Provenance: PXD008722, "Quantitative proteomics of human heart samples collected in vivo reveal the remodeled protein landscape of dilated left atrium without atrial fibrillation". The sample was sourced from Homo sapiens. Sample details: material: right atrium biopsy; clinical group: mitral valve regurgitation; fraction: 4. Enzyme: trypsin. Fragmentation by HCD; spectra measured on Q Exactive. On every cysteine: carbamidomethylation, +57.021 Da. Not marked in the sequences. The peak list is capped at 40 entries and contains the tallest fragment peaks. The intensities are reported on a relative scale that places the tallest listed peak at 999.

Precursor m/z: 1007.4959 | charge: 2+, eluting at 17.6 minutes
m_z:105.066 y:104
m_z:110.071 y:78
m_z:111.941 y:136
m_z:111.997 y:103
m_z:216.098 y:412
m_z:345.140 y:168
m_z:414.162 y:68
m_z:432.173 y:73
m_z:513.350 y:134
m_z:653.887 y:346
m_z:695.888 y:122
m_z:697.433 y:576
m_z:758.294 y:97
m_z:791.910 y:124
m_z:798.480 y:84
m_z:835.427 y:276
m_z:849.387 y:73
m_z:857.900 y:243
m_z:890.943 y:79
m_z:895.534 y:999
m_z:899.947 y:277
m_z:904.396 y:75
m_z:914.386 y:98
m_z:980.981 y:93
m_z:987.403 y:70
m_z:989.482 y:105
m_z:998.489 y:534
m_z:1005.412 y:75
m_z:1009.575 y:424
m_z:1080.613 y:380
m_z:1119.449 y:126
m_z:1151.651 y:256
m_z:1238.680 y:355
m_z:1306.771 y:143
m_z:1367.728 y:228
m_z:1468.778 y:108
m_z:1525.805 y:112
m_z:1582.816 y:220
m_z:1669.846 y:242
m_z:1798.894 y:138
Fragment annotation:
- y4, 513.350
- y6 +PS, 697.433
- y7 +T, 798.480
- y8 +P, 895.534
- y9 +N, 1009.575
- y10 +A, 1080.613
- y11 +A, 1151.651
- y12 +S, 1238.680
- y13 +E, 1367.728
- y14 +T, 1468.778
- y15 +G, 1525.805
- y16 +G, 1582.816
- y16++, 791.910
- y17 +S, 1669.846
- y17++, 835.427
- y18 +E, 1798.894
- y18++, 899.947
- b2 +SQ, 216.098
- b3 +E, 345.140
- b4 +S, 432.173
- b11, 1005.412
- b12 +N, 1119.449
- y18-H2O++, 890.943
- b4-H2O, 414.162
- b8-H2O, 758.294
- b11-H2O, 987.403
- p-H2O++, 998.489
Putative peptide: SQESGGTESAANPTPSPIRK
Certainty: 99%
Other possibilities: none in contention
Modifications: none
Calculated mass: 2012.9763 Da
Explained intensity: 79%
Taxon: Homo sapiens
Precursor neutral mass: 2012.977 Da
Residues whose order the peaks leave open: S1-Q2, P15-S16, P17-K20